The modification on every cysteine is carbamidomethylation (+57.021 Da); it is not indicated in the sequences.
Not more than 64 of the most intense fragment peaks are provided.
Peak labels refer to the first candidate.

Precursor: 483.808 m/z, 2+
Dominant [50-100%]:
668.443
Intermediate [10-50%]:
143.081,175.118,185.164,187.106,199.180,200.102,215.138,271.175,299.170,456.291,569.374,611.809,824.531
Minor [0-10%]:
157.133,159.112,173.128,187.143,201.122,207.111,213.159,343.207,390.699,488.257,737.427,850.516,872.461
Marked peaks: 143.081 is b2 | 185.164 is VL-CO internal | 187.106 is y2 | 200.102 is b3 | 213.159 is VL internal | 271.175 is a4 | 299.170 is b4 | 343.207 is y3 | 456.291 is y4 | 569.374 is y5 | 668.443 is y6 | 824.531 is y8
Proposed sequence: AAGVVLLRPA, 99%
Cleavages seen: 7 of 9 | Precursor neutral mass: 965.601 Da | Residues the ladder does not order: P9-A10

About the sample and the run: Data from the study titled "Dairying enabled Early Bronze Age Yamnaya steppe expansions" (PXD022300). Conditions of this sample: organism: Homo sapiens; material: dental calculus (ancient). Enzymatic digestion was performed using trypsin. The instrument used was Q Exactive HF.